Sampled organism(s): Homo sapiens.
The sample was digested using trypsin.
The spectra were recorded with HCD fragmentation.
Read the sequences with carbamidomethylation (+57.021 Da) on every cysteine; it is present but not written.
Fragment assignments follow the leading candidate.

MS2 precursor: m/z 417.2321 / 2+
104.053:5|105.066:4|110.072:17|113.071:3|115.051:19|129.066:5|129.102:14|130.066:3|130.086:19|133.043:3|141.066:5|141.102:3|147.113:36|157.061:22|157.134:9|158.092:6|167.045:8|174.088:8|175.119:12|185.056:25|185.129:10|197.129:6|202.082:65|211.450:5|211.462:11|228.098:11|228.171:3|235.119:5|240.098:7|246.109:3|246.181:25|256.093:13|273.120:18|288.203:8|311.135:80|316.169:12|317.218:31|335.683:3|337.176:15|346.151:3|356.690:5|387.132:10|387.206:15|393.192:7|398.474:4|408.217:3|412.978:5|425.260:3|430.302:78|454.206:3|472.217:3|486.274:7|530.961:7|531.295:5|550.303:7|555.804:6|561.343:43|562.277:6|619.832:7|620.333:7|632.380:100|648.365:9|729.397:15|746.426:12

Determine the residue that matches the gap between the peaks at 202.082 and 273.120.
The difference is 71.038, which corresponds to alanine (A), residue mass 71.037.

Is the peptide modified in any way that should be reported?
Nope.

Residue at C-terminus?
K, that is, lysine.

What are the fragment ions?
147.11 y(1); 246.18 y(2); 317.22 y(3); 430.30 y(4); 561.34 y(5); 632.38 y(6); 746.43 y(7); 202.08 b(2); 273.12 b(3); 129.10 y(1)-18; 130.09 y(1)-17; 228.17 y(2)-18; 729.40 y(7)-17; 185.06 b(2)-17; 256.09 b(3)-17; 387.13 b(4)-17; 174.09 a(2); 157.13 internal LA-28; 185.13 internal LA; 316.17 internal AML; 387.21 internal AMLA; 104.05 imm(M)

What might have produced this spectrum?
SNAMLAVK, high, 99%

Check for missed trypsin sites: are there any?
Missed sites: 0.

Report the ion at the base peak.
The ion y(6) gives the peak at m/z 632.380; it corresponds to the last 6 residues (AMLAVK), charge 1+.